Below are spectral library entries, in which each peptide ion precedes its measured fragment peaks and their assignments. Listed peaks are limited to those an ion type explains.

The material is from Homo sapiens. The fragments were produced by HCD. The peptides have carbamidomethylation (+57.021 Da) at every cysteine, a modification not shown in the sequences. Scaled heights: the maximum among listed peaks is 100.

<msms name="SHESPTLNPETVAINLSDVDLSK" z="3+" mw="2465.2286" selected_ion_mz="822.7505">
<x>129.104 147.114 157.135 173.130 185.129 199.109 200.140 201.125 225.100 227.104 228.135 234.146 299.173 310.142 328.152 347.230 354.144 417.164 426.237 441.175 462.259 498.261 561.329 588.275 597.281 621.268 637.806 639.274 676.353 682.328 734.348 752.362 763.388 848.397 849.385 866.405 876.471 973.488 990.516 1092.511 1103.601 1157.607 1174.640 1176.537 1193.553 1273.718 1292.623 1363.664 1374.747</x>
<h>6 7 7 6 4 14 6 9 23 28 18 15 7 57 25 13 15 6 8 18 19 8 14 6 6 8 9 11 17 5 9 26 57 11 9 100 26 10 76 9 51 6 38 16 6 13 8 14 12</h>
<label>"y1-18" "y1" "internal-AI-28" "internal-TV-28" "internal-AI" "internal-PT" "internal-LN-28" "internal-TV" "b2" "internal-PE" "internal-LN" "y2" "internal-AIN" "internal-PET-18" "internal-PET" "y3" "b3" "internal-SDVD" "internal-PTLN" "b4" "y4" "internal-PETVA" "y5" "b11-18(2+)" "b11(2+)" "b6-18" "b12-18(2+)" "b6" "y6" "b13(2+)" "b7-18" "b7" "y7" "b8-18" "b8-17" "b8" "y8" "y9-17" "y9" "b10" "y10" "y11-17" "y11" "b11-17" "b11" "y12" "b12" "b13" "y13"</label>
</msms>
Confidence in the match: 0.99

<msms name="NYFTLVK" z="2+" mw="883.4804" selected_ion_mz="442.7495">
<x>120.082 129.103 130.087 136.077 147.114 187.145 215.141 221.130 228.172 231.114 246.183 249.124 250.120 261.089 278.116 344.199 359.267 362.209 460.316 589.373 607.386 770.451</x>
<h>28 26 25 60 43 6 13 5 5 8 36 10 100 6 10 29 21 15 68 8 88 18</h>
<label>"imm(F)" "y1-18" "y1-17" "imm(Y)" "y1" "internal-TL-28" "internal-TL" "internal-FT-28" "y2-18" "internal-FT-18" "y2" "internal-FT" "a2" "b2-17" "b2" "internal-FTL-18" "y3" "internal-FTL" "y4" "y5-18" "y5" "y6"</label>
</msms>
Confidence in the match: 0.99

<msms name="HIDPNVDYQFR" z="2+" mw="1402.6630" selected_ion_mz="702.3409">
<x>101.072 110.072 120.081 136.076 158.092 175.119 212.104 223.156 251.151 304.177 322.186 348.167 366.175 426.197 450.249 613.309 728.333 941.443 1021.468 1038.500 1153.529 1266.599</x>
<h>3 82 3 8 3 12 2 82 30 3 2 26 19 6 2 27 6 5 2 100 31 7</h>
<label>"imm(Q)" "imm(H)" "imm(F)" "imm(Y)" "y1-17" "y1" "internal-PN" "a2" "b2" "y2-18" "y2" "b3-18" "b3" "internal-DPNV" "y3" "y4" "y5" "y7" "y8-17" "y8" "y9" "y10"</label>
</msms>
Confidence in the match: 0.99